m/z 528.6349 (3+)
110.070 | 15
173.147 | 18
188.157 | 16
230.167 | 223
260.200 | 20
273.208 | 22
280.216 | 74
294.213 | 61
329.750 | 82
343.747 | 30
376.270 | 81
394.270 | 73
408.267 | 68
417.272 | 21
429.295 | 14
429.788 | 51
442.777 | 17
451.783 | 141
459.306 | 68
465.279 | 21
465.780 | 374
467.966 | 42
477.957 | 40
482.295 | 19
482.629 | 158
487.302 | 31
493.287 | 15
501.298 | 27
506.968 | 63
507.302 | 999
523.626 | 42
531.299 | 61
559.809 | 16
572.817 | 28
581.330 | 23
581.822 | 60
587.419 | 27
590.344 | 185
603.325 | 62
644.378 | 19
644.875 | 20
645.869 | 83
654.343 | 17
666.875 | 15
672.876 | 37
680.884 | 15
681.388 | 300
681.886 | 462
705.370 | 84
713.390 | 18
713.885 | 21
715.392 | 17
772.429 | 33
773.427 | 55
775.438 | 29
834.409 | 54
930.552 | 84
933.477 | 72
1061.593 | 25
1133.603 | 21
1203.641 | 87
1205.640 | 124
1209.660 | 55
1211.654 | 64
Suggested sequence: (+229.16)-K(+229.16)VEDMM(+15.99)K(+229.16) [65%]; or (+229.16)-K(+229.16)VEDM(+15.99)MK(+229.16) [30%]
Too few site-determining ions to place the modification firmly.
Species: Mus musculus
Observed mass: 1582.883 Da
What each peak is (top candidate): 376.270 y1, 654.343 y3, 587.419 b1, 294.213 b1 2+, 343.747 b2 2+, 408.267 b3 2+, 930.552 b4, 465.780 b4 2+, 1061.593 b5, 531.299 b5 2+, 459.306 y2-CH4SO, 590.344 y3-CH4SO, 705.370 y4-CH4SO, 834.409 y5-CH4SO, 933.477 y6-CH4SO, 507.302 prec-CH4SO 3+, 230.167 cleaved tag

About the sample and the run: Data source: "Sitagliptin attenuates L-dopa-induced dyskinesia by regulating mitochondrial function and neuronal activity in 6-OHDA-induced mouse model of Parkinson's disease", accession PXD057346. Sample source (organism): Mus musculus. Experimental condition: run type: fraction series; material: striatum; mixed conditions: vehicle + L-dopa and sitagliptin + L-dopa; fraction: fraction 01. Proteins were cut into peptides with trypsin. Which instrument and fragmentation? Orbitrap Exploris 240 and HCD.